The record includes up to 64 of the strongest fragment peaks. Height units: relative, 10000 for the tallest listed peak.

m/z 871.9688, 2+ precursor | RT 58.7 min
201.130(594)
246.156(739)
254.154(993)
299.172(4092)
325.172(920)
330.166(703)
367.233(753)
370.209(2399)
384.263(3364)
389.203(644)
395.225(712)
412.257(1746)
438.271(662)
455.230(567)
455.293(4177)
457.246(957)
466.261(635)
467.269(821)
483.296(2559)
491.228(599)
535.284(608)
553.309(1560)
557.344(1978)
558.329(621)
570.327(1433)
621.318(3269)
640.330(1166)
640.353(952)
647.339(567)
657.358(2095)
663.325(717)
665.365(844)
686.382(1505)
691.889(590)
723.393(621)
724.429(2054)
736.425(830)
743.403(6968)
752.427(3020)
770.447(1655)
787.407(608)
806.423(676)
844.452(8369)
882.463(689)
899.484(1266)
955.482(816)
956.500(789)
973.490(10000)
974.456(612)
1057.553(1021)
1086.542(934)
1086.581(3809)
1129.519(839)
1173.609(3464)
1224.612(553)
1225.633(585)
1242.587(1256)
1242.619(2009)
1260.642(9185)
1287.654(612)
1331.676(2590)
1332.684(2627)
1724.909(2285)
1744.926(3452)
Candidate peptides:
1) IANLASSLETGETPIAR: 99%
Modifications: none
Matched intensity: 71%
Bond coverage: 12 of 16
Neutral mass: 1741.923 Da
Peak annotations: y2 (246.16), y5 (557.34), y6 (686.38), y7 (743.40), y8 (844.45), y9 (973.49), y10 (1086.58), y11 (1173.61), y12 (1260.64), y13 (1331.68), b3 (299.17), b4 (412.26), b5 (483.30), b6 (570.33), b7 (657.36), b8 (770.45), b9 (899.48), b11 (1057.55), b13 (1287.65), y9-H2O (955.48), y10-NH3(2+) (535.28), y12-H2O (1242.62), y16-H2O(2+) (806.42), b4-NH3 (395.23), b5-NH3 (466.26), b6-NH3 (553.31), b7-NH3 (640.33), b8-H2O (752.43), b9-NH3 (882.46), a4 (384.26), internal SLE (330.17), internal ANLA (370.21), y13 isotope (1332.68)

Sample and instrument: Organism: Adineta vaga. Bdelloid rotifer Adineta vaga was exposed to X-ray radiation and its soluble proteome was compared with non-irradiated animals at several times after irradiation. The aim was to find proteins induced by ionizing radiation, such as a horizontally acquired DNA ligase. Sample conditions: material: whole animal soluble protein extract. Digestion of the proteins employed trypsin. Spectra from timsTOF Pro.